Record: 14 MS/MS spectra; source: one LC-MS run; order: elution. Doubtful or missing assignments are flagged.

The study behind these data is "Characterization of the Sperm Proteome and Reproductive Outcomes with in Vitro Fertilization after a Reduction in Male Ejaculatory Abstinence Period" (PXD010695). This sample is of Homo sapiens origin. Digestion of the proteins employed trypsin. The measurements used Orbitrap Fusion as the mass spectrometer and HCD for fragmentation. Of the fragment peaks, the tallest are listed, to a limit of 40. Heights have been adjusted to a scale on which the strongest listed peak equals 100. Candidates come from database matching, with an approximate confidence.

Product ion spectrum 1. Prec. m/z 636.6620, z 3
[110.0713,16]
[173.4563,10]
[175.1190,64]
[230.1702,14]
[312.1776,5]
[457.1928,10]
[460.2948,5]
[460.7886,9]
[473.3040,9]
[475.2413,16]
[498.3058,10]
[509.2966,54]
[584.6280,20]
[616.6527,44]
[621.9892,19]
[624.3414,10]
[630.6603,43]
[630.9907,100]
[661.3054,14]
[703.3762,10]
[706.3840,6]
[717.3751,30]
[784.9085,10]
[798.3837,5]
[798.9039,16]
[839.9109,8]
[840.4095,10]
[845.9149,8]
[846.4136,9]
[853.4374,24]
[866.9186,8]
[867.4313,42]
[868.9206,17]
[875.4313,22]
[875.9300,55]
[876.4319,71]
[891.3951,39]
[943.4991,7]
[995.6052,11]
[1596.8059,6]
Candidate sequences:
  [TMT6plex]-HK[TMT6plex]VGDTEGEYHR, carrying a sodium ion in place of a proton (+21.982 Da) at an undetermined site | tentative
Annotated peaks: 175.12: y1, 312.18: y2, 475.24: y3, 661.31: y5, 457.19: y7++, 995.61: b5, 498.31: b5++, 624.34: b7++, 717.38: b9++, 1596.81: b10, 798.90: b10++, 867.43: b11++, 630.66: parent-H2O+++, 630.99: parent-NH3+++, 110.07: imm(H), 230.17: whole tag

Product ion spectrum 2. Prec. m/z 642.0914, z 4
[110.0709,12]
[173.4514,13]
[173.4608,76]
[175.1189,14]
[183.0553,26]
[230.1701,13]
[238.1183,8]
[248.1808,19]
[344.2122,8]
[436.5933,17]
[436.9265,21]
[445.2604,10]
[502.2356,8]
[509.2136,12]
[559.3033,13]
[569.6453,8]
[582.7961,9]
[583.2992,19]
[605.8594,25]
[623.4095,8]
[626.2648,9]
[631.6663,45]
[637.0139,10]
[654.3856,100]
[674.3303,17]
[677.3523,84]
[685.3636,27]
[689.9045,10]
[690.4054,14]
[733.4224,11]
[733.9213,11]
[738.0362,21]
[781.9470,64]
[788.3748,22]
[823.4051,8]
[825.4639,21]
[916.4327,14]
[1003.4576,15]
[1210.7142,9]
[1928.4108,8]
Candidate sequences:
  [TMT6plex]-NTNN[Deamidated]NQSPSAPPAK[TMT6plex]PPSTQR | good
Annotated peaks: 175.12: y1, 685.36: y6, 1210.71: y9, 605.86: y9++, 654.39: y10++, 436.59: y10+++, 689.90: y11++, 733.42: y12++, 781.95: y13++, 825.46: y14++, 344.21: b1, 445.26: b2, 559.30: b3, 674.33: b4, 788.37: b5, 916.43: b6, 1003.46: b7, 623.41: int(PPAK[TMT6plex]), 230.17: whole tag, 436.93: y10+++ isotope, 690.41: y11++ isotope, 733.92: y12++ isotope

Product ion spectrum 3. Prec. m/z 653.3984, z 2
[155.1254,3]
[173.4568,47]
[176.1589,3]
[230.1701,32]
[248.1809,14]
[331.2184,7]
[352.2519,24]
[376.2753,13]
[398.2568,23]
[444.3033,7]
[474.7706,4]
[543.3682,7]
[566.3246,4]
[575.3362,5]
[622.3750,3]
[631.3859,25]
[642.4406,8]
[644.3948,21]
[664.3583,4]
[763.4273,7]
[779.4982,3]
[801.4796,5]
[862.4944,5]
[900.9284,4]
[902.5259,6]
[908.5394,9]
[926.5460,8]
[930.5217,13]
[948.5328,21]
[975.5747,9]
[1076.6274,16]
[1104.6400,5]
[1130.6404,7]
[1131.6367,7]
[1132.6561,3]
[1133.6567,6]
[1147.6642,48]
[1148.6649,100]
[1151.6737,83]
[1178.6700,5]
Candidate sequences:
  [TMT6plex]-TLVVHEK[TMT6plex] with a sodium ion in place of a proton (+21.982 Da) (unlocalised) | good
Annotated peaks: 376.28: y1, 664.36: y3, 763.43: y4, 862.49: y5, 975.57: y6, 331.22: b1, 444.30: b2, 543.37: b3, 642.44: b4, 779.50: b5, 930.52: b6, 902.53: a6, 644.39: parent-H2O++, 230.17: whole tag

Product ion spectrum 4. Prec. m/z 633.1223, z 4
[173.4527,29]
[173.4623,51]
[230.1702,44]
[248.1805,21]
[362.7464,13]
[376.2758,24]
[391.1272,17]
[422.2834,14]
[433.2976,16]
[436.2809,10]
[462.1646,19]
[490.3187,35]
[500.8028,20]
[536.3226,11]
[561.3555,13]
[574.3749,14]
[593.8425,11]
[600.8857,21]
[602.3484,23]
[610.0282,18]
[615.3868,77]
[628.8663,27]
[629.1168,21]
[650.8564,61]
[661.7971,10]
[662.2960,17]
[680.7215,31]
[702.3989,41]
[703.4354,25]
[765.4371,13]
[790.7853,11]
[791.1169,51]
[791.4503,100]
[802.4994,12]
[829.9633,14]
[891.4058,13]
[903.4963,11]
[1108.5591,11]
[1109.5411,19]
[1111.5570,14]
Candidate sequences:
  [TMT6plex]-K[TMT6plex]HFEANN[Deamidated]GK[TMT6plex]LPDNK[TMT6plex] | good
  [TMT6plex]-K[TMT6plex]HFEAN[Deamidated]NGK[TMT6plex]LPDNK[TMT6plex] | speculative
Annotated peaks (top candidate): 376.28: y1, 490.32: y2, 702.40: y4, 615.39: y7++, 765.44: y10++, 829.96: y11++, 903.50: y12++, 362.75: b2++, 436.28: b3++, 500.80: b4++, 536.32: b5++, 650.86: b7++, 610.03: b10+++, 680.72: b12+++, 628.87: parent-NH3++++, 230.17: whole tag, 629.12: parent-NH3++++ isotope

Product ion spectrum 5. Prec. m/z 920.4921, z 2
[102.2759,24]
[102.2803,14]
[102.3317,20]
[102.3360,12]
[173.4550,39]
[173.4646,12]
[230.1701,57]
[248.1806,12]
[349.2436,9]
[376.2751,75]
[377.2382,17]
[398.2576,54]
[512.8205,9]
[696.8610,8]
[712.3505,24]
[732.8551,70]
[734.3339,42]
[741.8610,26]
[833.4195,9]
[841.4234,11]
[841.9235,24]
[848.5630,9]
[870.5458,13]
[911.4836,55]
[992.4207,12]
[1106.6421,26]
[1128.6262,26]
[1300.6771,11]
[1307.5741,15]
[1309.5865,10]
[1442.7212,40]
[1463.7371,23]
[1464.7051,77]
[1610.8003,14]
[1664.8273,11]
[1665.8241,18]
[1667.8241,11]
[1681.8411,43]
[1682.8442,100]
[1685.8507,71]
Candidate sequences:
  [TMT6plex]-FYGDEEK[TMT6plex]DK[TMT6plex] plus a sodium ion in place of a proton (+21.982 Da), site not determined | good
Annotated peaks: 376.28: y1, 848.56: y3, 1106.64: y5, 1300.68: y7, 1463.74: y8, 377.24: b1, 734.33: b4, 992.42: b6, 1464.71: b8, 732.86: b8++, 349.24: a1, 911.48: parent-H2O++, 230.17: whole tag

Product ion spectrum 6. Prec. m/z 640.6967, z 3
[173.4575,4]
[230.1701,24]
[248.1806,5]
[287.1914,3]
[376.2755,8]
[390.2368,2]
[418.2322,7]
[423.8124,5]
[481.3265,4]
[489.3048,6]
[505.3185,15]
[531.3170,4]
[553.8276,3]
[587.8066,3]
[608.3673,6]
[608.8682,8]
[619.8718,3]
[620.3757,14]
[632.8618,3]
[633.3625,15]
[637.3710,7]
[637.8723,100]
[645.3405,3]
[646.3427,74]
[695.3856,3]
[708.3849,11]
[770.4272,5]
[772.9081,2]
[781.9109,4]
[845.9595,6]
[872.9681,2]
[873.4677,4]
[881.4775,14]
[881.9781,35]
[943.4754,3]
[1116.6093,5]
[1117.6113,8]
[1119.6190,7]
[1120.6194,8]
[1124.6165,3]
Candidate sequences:
  [TMT6plex]-GMLDPAEK[TMT6plex]DEK[TMT6plex] | firm
Annotated peaks: 376.28: y1, 505.32: y2, 489.30: y4++, 553.83: y5++, 637.87: y7++, 695.39: y8++, 287.19: b1, 418.23: b2, 531.32: b3, 646.34: b4, 943.48: b7, 708.38: b9++, 772.91: b10++, 390.24: a2, 770.43: int(PAEK[TMT6plex]D), 230.17: whole tag

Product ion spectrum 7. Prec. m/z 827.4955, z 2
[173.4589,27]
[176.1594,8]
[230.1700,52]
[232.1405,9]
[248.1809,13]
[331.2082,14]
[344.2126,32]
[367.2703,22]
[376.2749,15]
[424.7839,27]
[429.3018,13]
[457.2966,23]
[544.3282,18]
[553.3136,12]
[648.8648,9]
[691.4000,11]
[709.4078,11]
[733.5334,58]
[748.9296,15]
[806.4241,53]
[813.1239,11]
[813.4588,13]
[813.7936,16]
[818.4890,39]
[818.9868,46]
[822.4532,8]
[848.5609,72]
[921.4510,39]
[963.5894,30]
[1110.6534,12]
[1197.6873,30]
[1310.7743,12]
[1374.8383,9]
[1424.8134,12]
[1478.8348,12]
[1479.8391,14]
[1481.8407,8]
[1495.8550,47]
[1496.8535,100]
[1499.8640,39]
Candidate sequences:
  [TMT6plex]-NISFN[Deamidated]DK[TMT6plex]K[TMT6plex] | firm
Annotated peaks: 376.27: y1, 733.53: y2, 848.56: y3, 963.59: y4, 1110.65: y5, 1197.69: y6, 1310.77: y7, 344.21: b1, 457.30: b2, 544.33: b3, 691.40: b4, 806.42: b5, 921.45: b6, 429.30: a2, 818.49: parent-H2O++, 818.99: parent-NH3++, 230.17: whole tag

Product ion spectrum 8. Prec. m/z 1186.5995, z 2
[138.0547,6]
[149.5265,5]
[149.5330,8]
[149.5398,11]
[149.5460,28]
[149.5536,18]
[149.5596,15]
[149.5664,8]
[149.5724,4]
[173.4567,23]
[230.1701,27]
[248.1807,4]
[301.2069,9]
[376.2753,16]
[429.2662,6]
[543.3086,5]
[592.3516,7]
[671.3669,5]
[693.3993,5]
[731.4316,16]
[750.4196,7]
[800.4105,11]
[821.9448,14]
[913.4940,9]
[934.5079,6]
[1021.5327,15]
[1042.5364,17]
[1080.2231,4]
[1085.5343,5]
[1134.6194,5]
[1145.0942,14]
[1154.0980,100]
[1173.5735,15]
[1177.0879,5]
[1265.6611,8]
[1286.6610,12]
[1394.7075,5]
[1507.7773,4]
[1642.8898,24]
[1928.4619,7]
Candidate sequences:
  [TMT6plex]-AQGGQELEMISGTM[Oxidation]TSEK[TMT6plex] via the M+1 peak | firm
Annotated peaks: 376.28: y1, 592.35: y3, 693.40: y4, 1085.53: y8, 301.21: b1, 429.27: b2, 543.31: b4, 671.37: b5, 800.41: b6, 913.49: b7, 1042.54: b8, 1173.57: b9, 1286.66: b10, 934.51: y7-CH4SO, 1021.53: y8-CH4SO, 1134.62: y9-CH4SO, 1265.66: y10-CH4SO, 1394.71: y11-CH4SO, 1507.78: y12-CH4SO, 1154.10: parent-CH4SO++, 1177.09: parent-H2O++, 230.17: whole tag

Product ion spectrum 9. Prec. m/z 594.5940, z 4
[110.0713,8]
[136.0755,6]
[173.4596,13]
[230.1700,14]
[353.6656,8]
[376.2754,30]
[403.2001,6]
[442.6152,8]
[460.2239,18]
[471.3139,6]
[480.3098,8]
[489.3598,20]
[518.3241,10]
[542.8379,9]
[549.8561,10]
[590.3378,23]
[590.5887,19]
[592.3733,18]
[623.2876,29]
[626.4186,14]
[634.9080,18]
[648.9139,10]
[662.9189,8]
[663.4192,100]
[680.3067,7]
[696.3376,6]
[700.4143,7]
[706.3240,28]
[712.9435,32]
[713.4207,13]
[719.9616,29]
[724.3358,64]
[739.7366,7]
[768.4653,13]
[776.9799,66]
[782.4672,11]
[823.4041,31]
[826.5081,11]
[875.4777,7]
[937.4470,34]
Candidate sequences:
  [TMT6plex]-DDYTVNLGGLK[TMT6plex]DHIK[TMT6plex] | firm
Annotated peaks: 376.28: y1, 489.36: y2, 626.42: y3, 549.86: y5++, 634.91: y7++, 663.42: y8++, 442.62: y8+++, 719.96: y9++, 480.31: y9+++, 776.98: y10++, 518.32: y10+++, 460.22: b2, 623.29: b3, 724.34: b4, 823.40: b5, 937.45: b6, 875.48: b12++, 768.47: y10-NH3++, 706.32: b4-H2O, 696.34: a4, 590.34: parent-NH3++++, 110.07: imm(H), 136.08: imm(Y), 230.17: whole tag, 590.59: parent-NH3++++ isotope

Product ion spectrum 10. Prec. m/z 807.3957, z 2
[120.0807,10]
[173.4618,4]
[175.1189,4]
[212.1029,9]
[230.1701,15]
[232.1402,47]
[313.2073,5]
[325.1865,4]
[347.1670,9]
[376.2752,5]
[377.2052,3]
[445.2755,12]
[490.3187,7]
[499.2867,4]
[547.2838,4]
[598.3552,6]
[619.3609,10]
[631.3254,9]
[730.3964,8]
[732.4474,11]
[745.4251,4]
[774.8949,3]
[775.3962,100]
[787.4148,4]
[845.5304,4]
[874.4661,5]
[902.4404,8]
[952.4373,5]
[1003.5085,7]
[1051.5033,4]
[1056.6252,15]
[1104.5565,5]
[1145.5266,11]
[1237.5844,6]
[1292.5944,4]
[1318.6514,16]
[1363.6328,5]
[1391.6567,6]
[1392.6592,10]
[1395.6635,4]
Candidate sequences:
  [TMT6plex]-M[Oxidation]WVFEETVN[Deamidated]GR | firm
Annotated peaks: 175.12: y1, 232.14: y2, 347.17: y3, 547.28: y5, 952.44: y8, 1051.50: y9, 1237.58: y10, 377.21: b1, 499.29: b2-CH4SO, 598.36: b3-CH4SO, 745.43: b4-CH4SO, 874.47: b5-CH4SO, 1003.51: b6-CH4SO, 1104.56: b7-CH4SO, 1318.65: b9-CH4SO, 775.40: parent-CH4SO++, 120.08: imm(F), 230.17: whole tag

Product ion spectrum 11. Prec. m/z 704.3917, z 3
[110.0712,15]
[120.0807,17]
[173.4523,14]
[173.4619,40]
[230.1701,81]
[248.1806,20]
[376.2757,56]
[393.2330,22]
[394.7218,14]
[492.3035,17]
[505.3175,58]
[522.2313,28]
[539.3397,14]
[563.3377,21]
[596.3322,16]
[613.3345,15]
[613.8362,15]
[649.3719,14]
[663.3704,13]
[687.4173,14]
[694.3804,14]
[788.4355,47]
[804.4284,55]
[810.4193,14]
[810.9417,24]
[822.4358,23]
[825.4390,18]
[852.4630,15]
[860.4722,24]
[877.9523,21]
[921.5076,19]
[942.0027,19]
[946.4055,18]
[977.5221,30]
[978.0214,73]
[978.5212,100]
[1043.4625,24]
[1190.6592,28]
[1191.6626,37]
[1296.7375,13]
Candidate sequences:
  [TMT6plex]-YVAMQVPIAVPADEK[TMT6plex] + a sodium ion in place of a proton (+21.982 Da) (site open) | good
Annotated peaks: 376.28: y1, 505.32: y2, 810.42: y5, 1190.66: y9, 393.23: b1, 492.30: b2, 563.34: b3, 694.38: b4, 822.44: b5, 921.51: b6, 804.43: b5-H2O, 230.17: whole tag, 1191.66: y9 isotope

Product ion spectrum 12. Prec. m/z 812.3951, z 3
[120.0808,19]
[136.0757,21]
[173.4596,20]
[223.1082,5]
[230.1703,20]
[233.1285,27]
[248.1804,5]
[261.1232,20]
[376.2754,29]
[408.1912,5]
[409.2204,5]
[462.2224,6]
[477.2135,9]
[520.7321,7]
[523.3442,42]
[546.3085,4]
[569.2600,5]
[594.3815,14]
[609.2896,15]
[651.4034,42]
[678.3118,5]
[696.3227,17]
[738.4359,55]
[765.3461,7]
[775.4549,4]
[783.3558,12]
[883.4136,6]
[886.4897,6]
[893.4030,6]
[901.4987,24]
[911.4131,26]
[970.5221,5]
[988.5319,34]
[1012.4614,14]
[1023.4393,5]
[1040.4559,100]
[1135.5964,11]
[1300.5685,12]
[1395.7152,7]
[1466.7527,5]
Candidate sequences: no confident match

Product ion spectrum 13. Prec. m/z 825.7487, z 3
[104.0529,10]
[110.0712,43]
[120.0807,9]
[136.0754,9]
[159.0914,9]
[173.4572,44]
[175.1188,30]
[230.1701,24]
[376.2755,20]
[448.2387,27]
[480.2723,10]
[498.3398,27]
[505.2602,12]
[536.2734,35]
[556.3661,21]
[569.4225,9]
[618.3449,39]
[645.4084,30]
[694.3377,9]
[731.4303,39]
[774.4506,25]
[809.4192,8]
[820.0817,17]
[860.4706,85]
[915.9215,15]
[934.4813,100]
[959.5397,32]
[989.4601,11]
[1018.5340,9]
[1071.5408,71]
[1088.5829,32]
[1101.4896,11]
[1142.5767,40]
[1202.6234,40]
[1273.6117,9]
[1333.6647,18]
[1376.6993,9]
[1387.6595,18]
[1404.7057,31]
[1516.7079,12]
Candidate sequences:
  [TMT6plex]-W[Dioxidation]GIIEVENMAHC[Carbamidomethyl]EFPLLR | good
Annotated peaks: 175.12: y1, 498.34: y4, 645.41: y5, 774.45: y6, 934.48: y7, 1071.54: y8, 536.27: y8++, 1142.58: y9, 1273.61: y10, 1387.66: y11, 694.34: y11++, 1516.71: y12, 448.24: b1, 505.26: b2, 618.34: b3, 731.43: b4, 860.47: b5, 959.54: b6, 1088.58: b7, 1202.62: b8, 1333.66: b9, 1404.71: b10, 915.92: b13++, 989.46: b14++, 1376.70: a10, 820.08: parent-NH3+++, 104.05: imm(M), 110.07: imm(H), 120.08: imm(F), 159.09: imm(W), 230.17: whole tag

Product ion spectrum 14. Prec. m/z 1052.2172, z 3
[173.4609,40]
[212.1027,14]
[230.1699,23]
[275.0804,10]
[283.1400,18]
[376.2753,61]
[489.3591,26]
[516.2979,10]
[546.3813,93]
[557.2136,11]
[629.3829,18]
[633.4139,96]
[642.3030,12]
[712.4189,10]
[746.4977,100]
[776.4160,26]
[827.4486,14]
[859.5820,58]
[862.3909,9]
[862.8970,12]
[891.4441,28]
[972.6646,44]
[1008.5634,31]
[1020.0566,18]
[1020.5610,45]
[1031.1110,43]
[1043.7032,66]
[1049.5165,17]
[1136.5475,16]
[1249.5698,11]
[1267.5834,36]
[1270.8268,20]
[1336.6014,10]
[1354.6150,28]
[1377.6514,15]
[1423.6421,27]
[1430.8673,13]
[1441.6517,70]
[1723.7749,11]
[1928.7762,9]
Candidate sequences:
  [TMT6plex]-GTQLM[Oxidation]N[Deamidated]GTSMSSPNAC[Carbamidomethyl]GGIALILSGLK[TMT6plex] via the M+1 peak | good
Annotated peaks: 376.28: y1, 489.36: y2, 546.38: y3, 633.41: y4, 746.50: y5, 859.58: y6, 972.66: y7, 1043.70: y8, 1270.83: y11, 1430.87: y12, 516.30: b3, 629.38: b4, 776.42: b5, 891.44: b6, 1049.52: b8, 1136.55: b9, 1267.58: b10, 1354.62: b11, 1441.65: b12, 1723.77: b15, 712.42: b5-CH4SO, 827.45: b6-CH4SO, 1249.57: b10-H2O, 1336.60: b11-H2O, 1377.65: b12-CH4SO, 1423.64: b12-H2O, 212.10: int(PN), 275.08: int(C[Carbamidomethyl]GG), 283.14: int(PNA), 557.21: int(PNAC[Carbamidomethyl]GG), 230.17: whole tag